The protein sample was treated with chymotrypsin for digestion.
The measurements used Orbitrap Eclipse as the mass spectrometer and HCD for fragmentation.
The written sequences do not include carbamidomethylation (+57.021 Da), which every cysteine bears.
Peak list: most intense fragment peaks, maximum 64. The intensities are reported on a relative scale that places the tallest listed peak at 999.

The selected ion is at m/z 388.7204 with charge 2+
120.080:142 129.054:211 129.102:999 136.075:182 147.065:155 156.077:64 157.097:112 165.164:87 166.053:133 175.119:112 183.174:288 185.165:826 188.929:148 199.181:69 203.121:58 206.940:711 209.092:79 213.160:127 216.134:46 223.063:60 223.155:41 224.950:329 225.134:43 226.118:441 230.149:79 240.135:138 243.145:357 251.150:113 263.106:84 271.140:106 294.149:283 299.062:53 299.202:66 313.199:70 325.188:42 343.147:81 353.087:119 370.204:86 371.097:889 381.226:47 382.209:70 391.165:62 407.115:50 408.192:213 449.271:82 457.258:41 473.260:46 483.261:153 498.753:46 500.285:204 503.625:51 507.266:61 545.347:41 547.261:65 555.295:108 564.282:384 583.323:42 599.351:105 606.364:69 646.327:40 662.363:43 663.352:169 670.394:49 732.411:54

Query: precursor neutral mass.
The calculation (m/z − 1.00728) × 2 returns 775.426 Da.

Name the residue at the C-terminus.
M = methionine.

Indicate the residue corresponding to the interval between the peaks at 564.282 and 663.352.
A gap of 99.070 fits valine (V), residue mass 99.068.

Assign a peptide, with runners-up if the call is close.
IVGVNKM(+15.99)
ID confidence: very high

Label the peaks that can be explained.
y1 166.053, y2 294.149, y3 408.192, y4 507.266, y5 564.282, y6 663.352, b2 213.160, y2-CH4SO 230.149, y3-NH3 391.165, y5-CH4SO 500.285, y5-NH3 547.261, y6-CH4SO 599.351, y6-NH3 646.327, a2 185.165, int. GVN 271.140